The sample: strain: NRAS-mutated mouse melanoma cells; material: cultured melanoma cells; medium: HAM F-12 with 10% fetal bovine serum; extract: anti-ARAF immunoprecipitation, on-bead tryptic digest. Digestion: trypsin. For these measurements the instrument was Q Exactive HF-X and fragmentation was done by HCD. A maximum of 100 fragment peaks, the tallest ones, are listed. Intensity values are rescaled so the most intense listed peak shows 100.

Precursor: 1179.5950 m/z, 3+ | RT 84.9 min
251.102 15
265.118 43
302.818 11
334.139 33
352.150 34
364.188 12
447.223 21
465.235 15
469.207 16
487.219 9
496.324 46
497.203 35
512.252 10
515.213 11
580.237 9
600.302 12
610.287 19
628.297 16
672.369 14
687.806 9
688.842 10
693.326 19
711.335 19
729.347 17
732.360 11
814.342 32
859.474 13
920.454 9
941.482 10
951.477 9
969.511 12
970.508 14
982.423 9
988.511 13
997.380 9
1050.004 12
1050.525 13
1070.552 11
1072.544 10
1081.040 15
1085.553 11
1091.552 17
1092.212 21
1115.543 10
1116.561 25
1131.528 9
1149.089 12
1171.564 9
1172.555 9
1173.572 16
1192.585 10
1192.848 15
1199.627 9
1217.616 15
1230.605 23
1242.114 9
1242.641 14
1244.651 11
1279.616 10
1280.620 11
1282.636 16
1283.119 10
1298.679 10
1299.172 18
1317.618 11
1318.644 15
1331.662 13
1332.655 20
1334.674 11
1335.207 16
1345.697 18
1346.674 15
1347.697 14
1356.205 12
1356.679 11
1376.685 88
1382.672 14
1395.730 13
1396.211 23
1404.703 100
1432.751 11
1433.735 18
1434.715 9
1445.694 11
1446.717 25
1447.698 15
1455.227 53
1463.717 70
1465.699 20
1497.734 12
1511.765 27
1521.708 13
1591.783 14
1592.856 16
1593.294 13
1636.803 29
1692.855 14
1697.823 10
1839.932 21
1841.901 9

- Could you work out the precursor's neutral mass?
  3535.763 Da [(m/z − 1.00728) × 3].

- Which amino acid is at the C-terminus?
  Lysine (K)

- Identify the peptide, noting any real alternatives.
  TYSYLTPDLWKETVFTKSPYQEFTDHLVK (confidence 99%)

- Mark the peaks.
  y23^2 1404.703, y11 1376.685, y12 1463.717, y24^2 1455.227, y4 496.324, b2 265.118, b4-H2O 497.203, b3 352.150, b3-H2O 334.139, y27^2 1636.803, y25^2 1511.765, y9 1116.561, y12-NH3 1446.717, y23-NH3^2 1396.211, y15 1839.932, b5-H2O 610.287, b6-H2O 711.335, y21^2+i 1299.172, b6 729.347, y27^3 1091.552, b5 628.297, prec-H2O^3 1173.572, int. SYLT 465.235, int. YS 251.102, b18^2 1081.040, y13 1591.783, y14 1692.855, y8-H2O 970.508, y22-NH3^2 1347.697, y23-H2O^2 1395.730, y7 859.474, y26^2 1593.294, y8 988.511, a5 600.302, y19^2 1149.089, b12 1497.734, y22^2 1356.205, int. SYL 364.188, b4 515.213, y12-H2O 1445.694, y12^2 732.360, y10+i 1280.620, b14 1697.823, y21^2 1298.679, int. PDLW 512.252, b18-NH3^2 1072.544, y11^2 688.842, y10 1279.616, a4 487.219, y20^2 1242.114, y15^2 920.454